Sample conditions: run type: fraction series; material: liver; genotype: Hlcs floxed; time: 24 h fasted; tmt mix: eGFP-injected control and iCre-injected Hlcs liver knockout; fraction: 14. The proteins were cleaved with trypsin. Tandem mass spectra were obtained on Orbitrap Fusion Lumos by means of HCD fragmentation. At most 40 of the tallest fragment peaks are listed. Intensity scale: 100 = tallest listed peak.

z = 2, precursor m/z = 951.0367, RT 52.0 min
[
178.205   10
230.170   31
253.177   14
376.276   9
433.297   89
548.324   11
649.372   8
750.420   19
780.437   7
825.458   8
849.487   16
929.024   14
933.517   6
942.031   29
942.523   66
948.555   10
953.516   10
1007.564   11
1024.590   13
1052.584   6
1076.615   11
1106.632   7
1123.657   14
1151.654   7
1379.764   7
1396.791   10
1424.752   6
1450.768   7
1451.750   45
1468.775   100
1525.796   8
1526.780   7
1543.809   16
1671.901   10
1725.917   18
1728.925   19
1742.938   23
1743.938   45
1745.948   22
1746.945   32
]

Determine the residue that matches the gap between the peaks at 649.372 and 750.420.
The spacing of 101.048 matches threonine (T), whose residue mass is 101.048.

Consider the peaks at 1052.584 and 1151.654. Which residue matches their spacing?
The match is valine (V): gap 99.070, residue mass 99.068.

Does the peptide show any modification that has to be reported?
Yes. The peptide carries the following: a TMT 6/10/11-plex tag on K16.

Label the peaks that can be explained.
y_1 at 376.276, y_2 at 433.297, y_3 at 548.324, y_4 at 649.372, y_5 at 750.420, y_6 at 849.487, y_7 at 948.555, y_8 at 1076.615, b_8 at 825.458, b_9 at 953.516, b_10 at 1052.584, b_11 at 1151.654, b_14 at 1468.775, b_15 at 1525.796, b_14-H2O at 1450.768, b_14-NH3 at 1451.750, a_10 at 1024.590, a_11 at 1123.657, prec-H2O++ at 942.031, prec-NH3++ at 942.523, cleaved tag at 230.170

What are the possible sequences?
- RPNSGSLIQVVTTDGK(+229.16) (0.99)

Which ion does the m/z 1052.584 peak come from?
m/z 1052.584 is due to b_10, that is, the first 10 residues (RPNSGSLIQV), charge 1+.

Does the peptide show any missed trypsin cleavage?
Zero missed sites.

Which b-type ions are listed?
b8, b9, b10, b11, b14 and b15.

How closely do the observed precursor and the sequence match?
Theoretical m/z = 951.0363, thus error = +0.4 ppm.